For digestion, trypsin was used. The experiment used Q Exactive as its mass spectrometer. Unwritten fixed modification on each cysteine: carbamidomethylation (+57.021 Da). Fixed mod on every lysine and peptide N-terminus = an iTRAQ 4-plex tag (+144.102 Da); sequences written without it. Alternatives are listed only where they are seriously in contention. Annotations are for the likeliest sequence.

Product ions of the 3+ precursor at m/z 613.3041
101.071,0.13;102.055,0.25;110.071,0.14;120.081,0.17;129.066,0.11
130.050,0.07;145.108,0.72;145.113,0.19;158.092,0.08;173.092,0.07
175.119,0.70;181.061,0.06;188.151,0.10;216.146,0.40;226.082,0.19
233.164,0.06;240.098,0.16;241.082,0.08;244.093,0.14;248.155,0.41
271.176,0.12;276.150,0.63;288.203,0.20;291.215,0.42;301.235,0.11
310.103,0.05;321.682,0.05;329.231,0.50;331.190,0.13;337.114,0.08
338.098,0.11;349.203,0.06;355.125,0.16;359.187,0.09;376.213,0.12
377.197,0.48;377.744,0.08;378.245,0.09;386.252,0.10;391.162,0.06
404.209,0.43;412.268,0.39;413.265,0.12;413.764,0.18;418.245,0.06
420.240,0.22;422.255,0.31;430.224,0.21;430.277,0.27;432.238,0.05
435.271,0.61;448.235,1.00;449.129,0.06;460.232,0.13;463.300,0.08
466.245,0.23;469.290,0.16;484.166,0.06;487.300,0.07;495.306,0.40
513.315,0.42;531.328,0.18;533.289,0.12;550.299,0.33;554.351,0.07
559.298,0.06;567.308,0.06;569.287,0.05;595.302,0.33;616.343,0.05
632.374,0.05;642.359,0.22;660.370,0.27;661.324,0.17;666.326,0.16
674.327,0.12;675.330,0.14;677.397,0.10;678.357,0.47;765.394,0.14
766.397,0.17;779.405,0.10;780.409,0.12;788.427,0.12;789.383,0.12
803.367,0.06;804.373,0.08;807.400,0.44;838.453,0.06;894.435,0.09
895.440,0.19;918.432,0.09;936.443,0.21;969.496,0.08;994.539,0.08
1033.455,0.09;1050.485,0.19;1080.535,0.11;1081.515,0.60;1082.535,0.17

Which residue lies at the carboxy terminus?
R, arginine.

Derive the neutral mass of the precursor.
1836.890 Da = 3 × (m/z − 1.00728).

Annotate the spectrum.
y1 at 175.12, y2 at 288.20, y3 at 435.27, y4 at 550.30, y5 at 678.36, y6 at 807.40, y7 at 936.44, y8 at 1050.49, b1 at 216.15, b2 at 329.23, b3 at 430.28, b4 at 531.33, b5 at 660.37, b6 at 788.43, y1-NH3 at 158.09, y2-NH3 at 271.18, y3-NH3 at 418.25, y5-NH3 at 661.32, y6-H2O at 789.38, y7-H2O at 918.43, y8-NH3 at 1033.46, y13-NH3^2 at 803.37, b3-H2O at 412.27, b4-H2O at 513.32, b5-H2O at 642.36, a1 at 188.15, a2 at 301.24, a5 at 632.37, QDF internal at 391.16, imm Q at 101.07, imm E at 102.06, imm F at 120.08, intact tag at 145.11

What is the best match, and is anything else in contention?
AITTEQNEEQDFIR (prob. 99%)

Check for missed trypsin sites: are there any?
Missed cleavages: none.

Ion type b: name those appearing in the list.
b1, b2, b3, b4, b5 and b6.

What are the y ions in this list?
y1, y2, y3, y4, y5, y6, y7 and y8.